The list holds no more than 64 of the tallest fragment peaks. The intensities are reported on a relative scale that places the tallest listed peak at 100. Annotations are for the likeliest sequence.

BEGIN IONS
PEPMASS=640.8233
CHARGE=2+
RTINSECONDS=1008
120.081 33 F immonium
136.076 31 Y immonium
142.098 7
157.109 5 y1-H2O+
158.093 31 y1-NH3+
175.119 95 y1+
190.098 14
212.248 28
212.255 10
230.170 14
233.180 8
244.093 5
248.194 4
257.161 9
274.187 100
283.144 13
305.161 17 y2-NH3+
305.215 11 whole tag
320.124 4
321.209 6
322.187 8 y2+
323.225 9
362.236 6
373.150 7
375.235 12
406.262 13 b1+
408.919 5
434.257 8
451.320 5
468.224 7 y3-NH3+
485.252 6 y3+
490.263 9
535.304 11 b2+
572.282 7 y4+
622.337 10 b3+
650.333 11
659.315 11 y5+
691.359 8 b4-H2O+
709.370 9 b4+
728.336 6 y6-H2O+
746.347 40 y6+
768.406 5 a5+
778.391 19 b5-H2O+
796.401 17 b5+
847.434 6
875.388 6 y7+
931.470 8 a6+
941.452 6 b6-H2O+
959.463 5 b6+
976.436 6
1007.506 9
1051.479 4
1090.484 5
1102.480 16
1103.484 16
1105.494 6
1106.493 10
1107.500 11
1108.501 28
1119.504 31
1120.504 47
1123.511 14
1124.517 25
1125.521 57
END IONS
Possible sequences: {"[TMTpro]-TESSSYFR": "99%"}
Modifications: a TMTpro tag on the N-terminus; Calculated monoisotopic mass: 1279.6369 Da; Backbone bonds with an ion: 7 of 7; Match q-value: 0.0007; Precursor neutral mass: 1279.632 Da; Residues the ladder does not order: none

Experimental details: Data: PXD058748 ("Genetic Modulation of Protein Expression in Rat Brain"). Source organism: Rattus norvegicus. Sample conditions: material: whole brain. The digesting enzyme was trypsin. MS2 spectra: HCD, acquired on Orbitrap Fusion.